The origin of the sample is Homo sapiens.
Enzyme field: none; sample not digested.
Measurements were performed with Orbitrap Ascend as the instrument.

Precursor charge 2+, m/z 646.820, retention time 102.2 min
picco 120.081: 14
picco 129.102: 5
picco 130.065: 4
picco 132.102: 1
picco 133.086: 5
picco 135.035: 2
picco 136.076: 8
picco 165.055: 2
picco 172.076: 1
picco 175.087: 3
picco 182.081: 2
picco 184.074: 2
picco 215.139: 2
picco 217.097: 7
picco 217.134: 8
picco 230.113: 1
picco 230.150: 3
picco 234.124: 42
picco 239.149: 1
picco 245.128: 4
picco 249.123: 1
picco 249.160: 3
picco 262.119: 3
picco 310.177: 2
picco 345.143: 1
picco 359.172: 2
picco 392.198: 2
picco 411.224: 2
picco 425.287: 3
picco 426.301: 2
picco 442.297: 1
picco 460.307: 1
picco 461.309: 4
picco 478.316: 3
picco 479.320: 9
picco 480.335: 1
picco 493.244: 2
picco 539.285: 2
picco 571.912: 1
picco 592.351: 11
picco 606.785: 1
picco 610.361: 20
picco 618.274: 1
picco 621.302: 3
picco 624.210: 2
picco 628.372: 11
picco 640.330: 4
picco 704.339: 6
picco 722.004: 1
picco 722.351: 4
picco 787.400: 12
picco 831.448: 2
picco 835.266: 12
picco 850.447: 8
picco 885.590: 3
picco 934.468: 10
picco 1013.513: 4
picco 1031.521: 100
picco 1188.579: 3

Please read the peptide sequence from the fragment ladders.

The precursor is at m/z 646.820, its charge is 2+, and its neutral mass is 1291.625 Da.

y series | from C-terminus | start H2O + H+ (19.018):
y1 182.081: +163.063 = Y
y2 310.177: +128.096 = K
y3 411.224: +101.047 = T
y4 539.285: +128.061 = Q
y5 640.330: +101.045 = T
y6 787.400: +147.070 = F
y7 934.468: +147.068 = F
y8 1031.521: +97.053 = P
Interval from the last y ion to the full peptide (MH+): 261.11 = a gap that could be F + N

The b ladder begins at 1.007 (a proton) and is read from the N-terminus:
b2 262.119: +261.112 = a gap that could be F + N
b3 359.172: +97.053 = P

Sequence with mass gaps: {261.112}PFFTQTKY.

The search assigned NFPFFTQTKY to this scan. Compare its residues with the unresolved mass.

261.112 Da is NF, whose residues add up to 261.111.
Total: 1291.624 Da calculated, 1291.625 Da from the precursor.

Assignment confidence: 99%
Explained peaks:
m/z 1031.521: y8
m/z 234.124: a2
m/z 120.081: F immonium
m/z 787.400: y6
m/z 934.468: y7
m/z 136.076: Y immonium
m/z 217.134: internal FP-CO
m/z 722.351: internal PFFTQT
m/z 245.128: internal FP
m/z 640.330: y5
m/z 1013.513: y8-H2O
m/z 621.302: internal PFFTQ
m/z 230.150: internal TK
m/z 262.119: b2
m/z 182.081: y1
m/z 359.172: b3
m/z 392.198: internal FPF
m/z 539.285: y4
m/z 493.244: internal PFFT
m/z 310.177: y2
m/z 411.224: y3
m/z 249.123: internal FT
m/z 230.113: internal TQ